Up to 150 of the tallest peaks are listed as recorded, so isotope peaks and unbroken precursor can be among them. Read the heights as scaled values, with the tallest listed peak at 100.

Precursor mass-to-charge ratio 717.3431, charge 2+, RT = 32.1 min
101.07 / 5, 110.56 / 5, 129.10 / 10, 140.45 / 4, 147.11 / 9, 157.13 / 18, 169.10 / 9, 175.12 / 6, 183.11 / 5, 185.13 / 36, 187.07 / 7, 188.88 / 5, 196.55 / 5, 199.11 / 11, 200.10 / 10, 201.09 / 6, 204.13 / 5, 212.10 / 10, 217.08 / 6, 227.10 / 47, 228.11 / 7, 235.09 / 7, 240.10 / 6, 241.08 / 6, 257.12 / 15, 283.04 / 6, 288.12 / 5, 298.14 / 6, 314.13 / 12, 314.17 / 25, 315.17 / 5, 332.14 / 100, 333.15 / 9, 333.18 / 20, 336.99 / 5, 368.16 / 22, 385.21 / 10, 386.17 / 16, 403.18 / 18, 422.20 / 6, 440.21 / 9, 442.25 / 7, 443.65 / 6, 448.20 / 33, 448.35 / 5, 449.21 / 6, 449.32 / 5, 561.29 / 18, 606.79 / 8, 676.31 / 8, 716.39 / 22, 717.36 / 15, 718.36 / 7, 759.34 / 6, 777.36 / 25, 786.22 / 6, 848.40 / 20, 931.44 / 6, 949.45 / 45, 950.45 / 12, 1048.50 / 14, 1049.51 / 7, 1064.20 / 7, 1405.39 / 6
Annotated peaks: imm(Q) 101.07, y1-H2O 129.10, y1 147.11, b2 187.07, b3-H2O 240.10, internal GAQ 257.12, internal ATD 288.12, y3 333.18, b4-H2O 368.16, b4 386.17, y4 448.20, y4+i 449.21, y5 561.29, y6 676.31, y7-H2O 759.34, y7 777.36, y8 848.40, y9-H2O 931.44, y9 949.45, y9+i 950.45
Peptide matches:
1) EGAQVTATDIN[+0.9840]GEK, confident, 99%
Elemental formula: C58H96N16O26
Intensity explained: 35%
Source protein: Dehydrogenase/reductase SDR family member 6 (BDH2, A0A671WXL2)
Location: 29-42
Residues the ladder does not order: E1-G2, A3-Q4, G12-E13

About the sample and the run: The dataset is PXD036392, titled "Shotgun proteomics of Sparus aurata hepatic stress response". Taxon: Sparus aurata. Experimental condition: material: liver; trial: hypoxia; time: 48 h. Protease: trypsin. Instrument used: Q Exactive.